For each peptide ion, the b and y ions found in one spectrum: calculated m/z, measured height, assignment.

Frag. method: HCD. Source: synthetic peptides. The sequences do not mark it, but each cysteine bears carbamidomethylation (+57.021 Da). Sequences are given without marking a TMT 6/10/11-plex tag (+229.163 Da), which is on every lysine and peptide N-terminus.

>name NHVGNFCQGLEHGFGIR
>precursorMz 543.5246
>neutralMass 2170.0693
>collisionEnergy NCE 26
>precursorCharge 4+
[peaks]
> 175.119/8 = y1
> 241.140/35 = b2²⁺
> 290.674/36 = b3²⁺
> 319.185/22 = b4²⁺
> 343.690/28 = y6²⁺
> 345.224/6 = y3
> 376.206/24 = b5²⁺
> 408.212/6 = y7²⁺
> 425.208/1 = y11³⁺
> 449.740/12 = b6²⁺
> 464.754/3 = y8²⁺
> 474.231/6 = y12³⁺
> 481.272/100 = b2
> 492.293/8 = y4
> 493.264/8 = y9²⁺
> 512.245/1 = y13³⁺
> 529.756/8 = b7²⁺
> 541.595/14 = b12³⁺
> 549.314/36 = y5
> 557.294/7 = y10²⁺
> 560.602/7 = b13³⁺
> 564.275/15 = y15³⁺
> 580.340/6 = b3
> 593.785/7 = b8²⁺
> 609.625/1 = b14³⁺
> 609.962/3 = y16³⁺
> 622.296/28 = b9²⁺
> 628.632/4 = b15³⁺
> 637.309/28 = y11²⁺
> 666.326/1 = b16³⁺
> 678.838/10 = b10²⁺
> 686.373/19 = y6
> 710.843/22 = y12²⁺
> 743.359/18 = b11²⁺
> 751.405/4 = b5
> 767.865/17 = y13²⁺
> 796.375/83 = y14²⁺
> 815.416/11 = y7
> 845.910/4 = y15²⁺
> 898.473/1 = b6
> 928.500/1 = y8
> 985.521/7 = y9
> 1113.580/3 = y10
END

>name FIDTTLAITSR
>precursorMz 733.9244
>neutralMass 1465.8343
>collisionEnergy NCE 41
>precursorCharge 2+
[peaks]
> 175.119/88 = y1
> 262.151/25 = y2
> 363.199/20 = y3
> 377.239/100 = b1
> 476.283/14 = y4
> 489.267/4 = y9²⁺
> 490.323/27 = b2
> 547.320/19 = y5
> 605.350/88 = b3
> 660.404/16 = y6
> 706.397/39 = b4
> 761.452/13 = y7
> 807.445/90 = b5
> 862.499/85 = y8
> 920.529/43 = b6
> 977.526/25 = y9
> 991.566/47 = b7
> 1090.610/26 = y10
> 1104.650/3 = b8
END

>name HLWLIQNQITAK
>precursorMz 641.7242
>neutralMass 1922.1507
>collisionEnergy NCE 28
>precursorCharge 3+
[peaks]
> 274.684/2 = y3²⁺
> 333.700/11 = b3²⁺
> 367.229/4 = b1
> 376.276/21 = y1
> 390.242/32 = b4²⁺
> 395.255/1 = y5²⁺
> 446.784/11 = b5²⁺
> 447.313/28 = y2
> 480.313/8 = b2
> 510.813/20 = b6²⁺
> 516.306/2 = y7²⁺
> 548.361/100 = y3
> 567.835/20 = b7²⁺
> 631.864/52 = b8²⁺
> 661.445/32 = y4
> 666.393/16 = b3
> 688.406/7 = b9²⁺
> 779.477/18 = b4
> 789.503/5 = y5
> 892.561/16 = b5
> 903.546/6 = y6
> 1020.619/5 = b6
> 1031.605/2 = y7
> 1134.662/2 = b7
END

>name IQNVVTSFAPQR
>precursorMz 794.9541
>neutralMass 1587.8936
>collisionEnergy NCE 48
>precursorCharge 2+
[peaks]
> 175.119/81 = y1
> 303.178/4 = y2
> 343.254/82 = b1
> 400.230/36 = y3
> 471.313/52 = b2
> 585.356/100 = b3
> 618.336/7 = y5
> 684.424/56 = b4
> 705.368/10 = y6
> 783.493/20 = b5
> 806.416/6 = y7
> 884.540/8 = b6
> 905.484/6 = y8
> 971.572/3 = b7
> 1004.552/2 = y9
> 1118.595/3 = y10
> 1246.654/3 = y11
> 1414.789/2 = b11
END

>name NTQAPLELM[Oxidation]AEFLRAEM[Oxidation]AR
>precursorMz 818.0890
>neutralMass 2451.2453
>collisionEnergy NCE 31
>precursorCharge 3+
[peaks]
> 175.119/50 = y1
> 344.213/50 = b1
> 505.266/25 = y8²⁺
> 573.319/50 = b3
> 644.357/100 = b4
> 854.493/25 = b6
> 983.536/75 = b7
> 1030.538/25 = b16²⁺
END

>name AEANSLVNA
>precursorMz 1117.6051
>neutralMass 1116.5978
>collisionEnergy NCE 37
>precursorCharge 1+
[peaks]
> 204.098/3 = y2
> 301.207/48 = b1
> 430.250/97 = b2
> 501.287/47 = b3
> 615.330/75 = b4
> 702.362/100 = b5
> 815.446/39 = b6
> 914.514/13 = b7
> 1028.557/4 = b8
END

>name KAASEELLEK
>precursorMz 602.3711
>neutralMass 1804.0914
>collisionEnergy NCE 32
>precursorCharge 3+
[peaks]
> 329.736/8 = b2²⁺
> 365.255/23 = b3²⁺
> 376.276/38 = y1
> 408.771/15 = b4²⁺
> 473.292/38 = b5²⁺
> 505.318/54 = y2
> 537.813/100 = b6²⁺
> 594.355/92 = b7²⁺
> 618.402/54 = y3
> 650.897/38 = b8²⁺
> 715.419/23 = b9²⁺
> 731.486/23 = y4
> 860.529/15 = y5
> 1076.604/8 = y7
END